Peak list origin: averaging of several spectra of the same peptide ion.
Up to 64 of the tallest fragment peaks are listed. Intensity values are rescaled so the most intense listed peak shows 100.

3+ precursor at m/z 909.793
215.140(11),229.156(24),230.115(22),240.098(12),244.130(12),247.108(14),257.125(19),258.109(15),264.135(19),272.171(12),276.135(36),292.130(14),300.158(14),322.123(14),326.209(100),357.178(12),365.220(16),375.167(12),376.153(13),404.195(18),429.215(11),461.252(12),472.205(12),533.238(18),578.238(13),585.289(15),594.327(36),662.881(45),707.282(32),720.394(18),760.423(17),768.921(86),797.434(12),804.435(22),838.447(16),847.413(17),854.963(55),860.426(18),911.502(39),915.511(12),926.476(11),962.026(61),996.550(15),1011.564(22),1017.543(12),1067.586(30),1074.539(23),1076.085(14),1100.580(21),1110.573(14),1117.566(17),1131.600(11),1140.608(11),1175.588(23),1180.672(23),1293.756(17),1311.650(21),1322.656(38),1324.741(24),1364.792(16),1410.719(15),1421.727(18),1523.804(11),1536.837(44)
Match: QYTVQWANNVIVGHGSIGAGVDWQK (high)
Modified residues: none; Monoisotopic mass: 2726.3565 Da; Intensity explained: 11%; Bond coverage: 7 of 24; Source protein: Vitamin B12 transporter BtuB (btuB, P06129); Protein positions: 315-339; Order taken from the database: Q1-Y2, T3-V10, G13-H14, G15-I17, G18-D22, W23-K25
Matched peaks: y3 (461.252) | y8 (860.426) | y11 (1117.566) | y13 (1311.650) | y14 (1410.719) | y15 (1523.804) | b2 (292.130) | b3-H2O (375.167) | b3-NH3 (376.153) | a2 (264.135)

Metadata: Sample: Escherichia coli. Precursors were fragmented using HCD.